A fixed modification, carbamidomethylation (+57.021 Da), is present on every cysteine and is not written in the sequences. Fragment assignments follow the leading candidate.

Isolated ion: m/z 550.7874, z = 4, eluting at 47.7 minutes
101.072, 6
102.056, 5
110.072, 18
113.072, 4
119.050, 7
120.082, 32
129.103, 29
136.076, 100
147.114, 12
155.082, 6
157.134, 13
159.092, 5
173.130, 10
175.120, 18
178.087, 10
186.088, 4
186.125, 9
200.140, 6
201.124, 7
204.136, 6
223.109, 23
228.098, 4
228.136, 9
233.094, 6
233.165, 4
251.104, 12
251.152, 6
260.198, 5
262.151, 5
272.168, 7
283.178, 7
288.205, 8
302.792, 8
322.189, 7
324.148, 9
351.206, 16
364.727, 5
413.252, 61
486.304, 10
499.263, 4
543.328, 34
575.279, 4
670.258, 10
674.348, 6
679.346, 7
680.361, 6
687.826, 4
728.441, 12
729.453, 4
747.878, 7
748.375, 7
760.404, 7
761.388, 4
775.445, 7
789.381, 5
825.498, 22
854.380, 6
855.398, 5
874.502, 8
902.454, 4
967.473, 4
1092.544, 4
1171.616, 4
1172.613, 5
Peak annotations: H immonium 110.072, Y immonium 136.076, int PG 155.082, W immonium 159.092, y1 175.120, y3-H2O++ 186.125, a2 223.109, b2-H2O 233.094, b2 251.104, int IH 251.152, y5++ 272.168, int PGK 283.178, int AIH 322.189, int HW 324.148, y7++ 364.727, y8++ 413.252, y4 486.304, y5 543.328, b6-H2O 575.279, y13++ 679.346, y7 728.441, y14++ 747.878, y14++ isotope 748.375, y8 825.498, y12 1171.616, y12 isotope 1172.613
Match: YSSAIAIHWSSGDPGKGPITR
Certainty: 90%
Mods: none
Molecular formula: C98H150N28O30
Calculated monoisotopic mass: 2199.1073 Da
Mass error: +6.0 ppm
Intensity explained: 58%
Precursor neutral mass: 2199.120 Da

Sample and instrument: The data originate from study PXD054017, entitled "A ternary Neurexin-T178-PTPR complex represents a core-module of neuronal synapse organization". Species listed for the study: Mus musculus and Rattus norvegicus. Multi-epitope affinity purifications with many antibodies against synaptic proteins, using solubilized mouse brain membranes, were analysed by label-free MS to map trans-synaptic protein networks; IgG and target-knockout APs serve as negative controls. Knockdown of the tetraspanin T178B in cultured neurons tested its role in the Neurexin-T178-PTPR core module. The digesting enzyme was trypsin. Fragmentation was carried out by HCD.